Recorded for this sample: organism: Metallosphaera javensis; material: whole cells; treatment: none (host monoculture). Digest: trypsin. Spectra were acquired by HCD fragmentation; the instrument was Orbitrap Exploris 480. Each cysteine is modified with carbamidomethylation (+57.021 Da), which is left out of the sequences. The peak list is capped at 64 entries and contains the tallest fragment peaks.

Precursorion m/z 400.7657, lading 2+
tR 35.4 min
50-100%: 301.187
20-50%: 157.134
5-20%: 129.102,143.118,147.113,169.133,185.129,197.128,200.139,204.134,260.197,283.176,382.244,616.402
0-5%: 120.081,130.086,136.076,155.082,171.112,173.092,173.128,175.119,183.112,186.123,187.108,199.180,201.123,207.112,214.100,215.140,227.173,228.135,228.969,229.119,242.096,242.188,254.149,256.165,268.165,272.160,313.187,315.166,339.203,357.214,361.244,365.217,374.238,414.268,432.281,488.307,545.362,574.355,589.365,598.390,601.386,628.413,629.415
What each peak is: 129.102: y1-H2O, 130.086: y1-NH3, 147.113: y1, 157.134: a2, 185.129: b2, 242.188: y2-H2O, 256.165: b3, 260.197: y2, 357.214: int AIAT, 361.244: y3, 414.268: y4-H2O, 432.281: y4, 545.362: y5, 598.390: y6-H2O, 616.402: y6
Peptide: AIAIATLK
Assignment confidence: very high
Other candidates: none
Modified residues: none
Chemical formula: C37H69N9O10
Theoretical neutral mass: 799.5167 Da
Mass error: +0.1 ppm
Explained intensity: 32%
Bond coverage: 6 of 7
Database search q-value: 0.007
Measured neutral mass: 799.517 Da